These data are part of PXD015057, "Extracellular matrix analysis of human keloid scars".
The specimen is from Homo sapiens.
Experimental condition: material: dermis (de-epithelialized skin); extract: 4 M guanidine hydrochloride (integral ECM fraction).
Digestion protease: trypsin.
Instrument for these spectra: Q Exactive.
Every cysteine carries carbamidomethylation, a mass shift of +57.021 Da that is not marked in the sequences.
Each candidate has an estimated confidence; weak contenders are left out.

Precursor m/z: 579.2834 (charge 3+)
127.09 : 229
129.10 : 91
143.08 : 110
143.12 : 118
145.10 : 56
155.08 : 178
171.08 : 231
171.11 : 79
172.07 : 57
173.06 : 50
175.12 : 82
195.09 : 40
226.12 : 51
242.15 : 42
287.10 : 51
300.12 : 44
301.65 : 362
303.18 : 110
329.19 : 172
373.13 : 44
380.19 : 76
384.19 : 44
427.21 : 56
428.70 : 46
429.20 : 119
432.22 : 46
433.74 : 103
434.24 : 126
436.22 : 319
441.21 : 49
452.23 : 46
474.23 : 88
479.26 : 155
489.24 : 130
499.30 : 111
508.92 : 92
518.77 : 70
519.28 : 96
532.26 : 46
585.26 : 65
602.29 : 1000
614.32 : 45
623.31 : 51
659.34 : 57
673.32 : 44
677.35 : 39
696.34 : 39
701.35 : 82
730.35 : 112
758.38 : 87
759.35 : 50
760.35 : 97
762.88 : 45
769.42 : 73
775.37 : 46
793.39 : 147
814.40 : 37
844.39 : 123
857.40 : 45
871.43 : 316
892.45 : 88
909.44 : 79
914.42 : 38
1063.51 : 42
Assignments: y1 (175.12) | y3 (303.18) | y4 (432.22) | y5 (489.24) | y6 (602.29) | y6²⁺ (301.65) | y7 (673.32) | y8 (730.35) | y9 (844.39) | b2 (155.08) | b5 (380.19) | b6 (479.26) | b8 (623.31) | b10 (793.39) | b11 (892.45) | b13 (1063.51) | y6-NH3 (585.26) | b10-H2O (775.37) | a2 (127.09) | P[Oxidation]G-CO internal (143.08) | AV-CO internal (143.12) | P[Oxidation]G internal (171.08) | AV internal (171.11) | NG internal (172.07) | PGA internal (226.12) | P[Oxidation]GE internal (300.12) | P[Oxidation]GVN internal (384.19) | P[Oxidation]GVNG internal (441.21)
Peptide candidates: {"GPPGAVGSP[Oxidation]GVNGAP[Oxidation]GEAGR": "70%"}
Measured neutral mass: 1734.828 Da